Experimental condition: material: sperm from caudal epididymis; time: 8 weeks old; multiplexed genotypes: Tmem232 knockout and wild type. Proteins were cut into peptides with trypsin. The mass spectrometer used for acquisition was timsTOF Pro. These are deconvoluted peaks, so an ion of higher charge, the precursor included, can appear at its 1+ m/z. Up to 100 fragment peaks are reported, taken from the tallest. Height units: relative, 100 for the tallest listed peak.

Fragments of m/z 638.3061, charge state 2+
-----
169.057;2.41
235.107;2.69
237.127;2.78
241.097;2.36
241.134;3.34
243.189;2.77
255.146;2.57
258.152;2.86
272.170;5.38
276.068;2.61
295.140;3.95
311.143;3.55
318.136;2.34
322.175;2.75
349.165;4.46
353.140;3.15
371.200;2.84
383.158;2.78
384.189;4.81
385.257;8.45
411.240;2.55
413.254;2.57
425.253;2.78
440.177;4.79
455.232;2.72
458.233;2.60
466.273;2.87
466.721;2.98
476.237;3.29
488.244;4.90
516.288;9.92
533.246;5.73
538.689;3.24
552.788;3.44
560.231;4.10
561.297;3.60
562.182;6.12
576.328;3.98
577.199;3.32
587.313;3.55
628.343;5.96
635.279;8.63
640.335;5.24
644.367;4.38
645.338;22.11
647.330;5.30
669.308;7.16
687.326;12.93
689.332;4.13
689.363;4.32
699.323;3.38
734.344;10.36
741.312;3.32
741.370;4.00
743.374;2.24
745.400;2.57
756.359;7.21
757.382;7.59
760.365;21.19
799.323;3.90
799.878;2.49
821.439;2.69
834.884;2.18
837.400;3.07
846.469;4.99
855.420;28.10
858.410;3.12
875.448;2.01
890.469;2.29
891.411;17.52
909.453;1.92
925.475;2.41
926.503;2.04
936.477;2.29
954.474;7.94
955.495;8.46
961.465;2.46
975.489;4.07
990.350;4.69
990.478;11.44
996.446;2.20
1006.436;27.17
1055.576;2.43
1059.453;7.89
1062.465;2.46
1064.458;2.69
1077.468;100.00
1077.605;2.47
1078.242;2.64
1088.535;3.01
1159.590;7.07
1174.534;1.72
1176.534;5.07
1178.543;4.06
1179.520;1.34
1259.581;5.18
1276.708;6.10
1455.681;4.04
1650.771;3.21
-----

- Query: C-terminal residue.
  R = arginine.

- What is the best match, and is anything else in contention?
  VVADMDEMLPR
How sure: 0.99

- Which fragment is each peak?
  - 255.15: y2-NH3
- 272.17: y2
- 385.26: y3
- 516.29: y4
- 645.34: y5
- 760.37: y6
- 891.41: y7
- 1006.44: y8
- 1059.45: y9-H2O
- 1077.47: y9
- 1176.53: y10

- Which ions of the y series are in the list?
  y2, y3, y4, y5, y6, y7, y8, y9 and y10.

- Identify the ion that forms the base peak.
  For m/z 1077.468, the assignment is y9: the last 9 residues (ADMDEMLPR), charge 1+.